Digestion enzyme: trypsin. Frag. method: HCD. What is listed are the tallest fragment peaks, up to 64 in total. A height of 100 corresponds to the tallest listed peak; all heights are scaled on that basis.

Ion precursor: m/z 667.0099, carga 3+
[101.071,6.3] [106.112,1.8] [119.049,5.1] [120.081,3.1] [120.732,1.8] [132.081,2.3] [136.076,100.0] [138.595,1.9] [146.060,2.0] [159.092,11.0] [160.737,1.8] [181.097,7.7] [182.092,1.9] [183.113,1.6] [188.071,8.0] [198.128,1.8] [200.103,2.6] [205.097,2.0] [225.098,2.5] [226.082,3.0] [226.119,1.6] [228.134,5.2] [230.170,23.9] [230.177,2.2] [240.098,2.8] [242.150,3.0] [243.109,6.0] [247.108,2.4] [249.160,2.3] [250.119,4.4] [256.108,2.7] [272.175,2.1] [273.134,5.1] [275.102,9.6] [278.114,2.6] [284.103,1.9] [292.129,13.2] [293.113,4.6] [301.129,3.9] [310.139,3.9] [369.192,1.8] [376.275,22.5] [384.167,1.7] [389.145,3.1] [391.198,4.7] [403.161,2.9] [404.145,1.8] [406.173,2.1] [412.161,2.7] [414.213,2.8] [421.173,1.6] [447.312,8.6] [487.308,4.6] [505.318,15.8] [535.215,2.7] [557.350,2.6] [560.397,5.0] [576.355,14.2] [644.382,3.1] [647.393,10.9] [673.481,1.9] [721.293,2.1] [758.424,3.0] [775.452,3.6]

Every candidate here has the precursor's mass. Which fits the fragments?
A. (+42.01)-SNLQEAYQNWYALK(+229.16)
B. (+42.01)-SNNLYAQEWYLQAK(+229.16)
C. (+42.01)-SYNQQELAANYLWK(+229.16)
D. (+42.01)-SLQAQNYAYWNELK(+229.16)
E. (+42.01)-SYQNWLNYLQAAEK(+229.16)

E: (+42.01)-SYQNWLNYLQAAEK(+229.16).

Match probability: 99%
Marked peaks: 101.071 [Imm-Q], 136.076 [Imm-Y], 159.092 [Imm-W], 200.103 [internal QA], 228.134 [internal LN], 230.170 [tag ion], 242.150 [internal LQ], 243.109 [internal QN], 250.119 [internal NY-CO], 273.134 [internal NW-CO], 275.102 [b2-H2O], 278.114 [internal NY], 292.129 [internal YQ], 293.113 [b2], 301.129 [internal NW], 376.275 [y1], 391.198 [internal LNY], 403.161 [b3-H2O], 404.145 [b3-NH3], 406.173 [internal YQN], 414.213 [internal NWL], 421.173 [b3], 487.308 [y2-H2O], 505.318 [y2], 535.215 [b4], 576.355 [y3], 647.393 [y4], 721.293 [b5], 758.424 [y5-NH3], 775.452 [y5]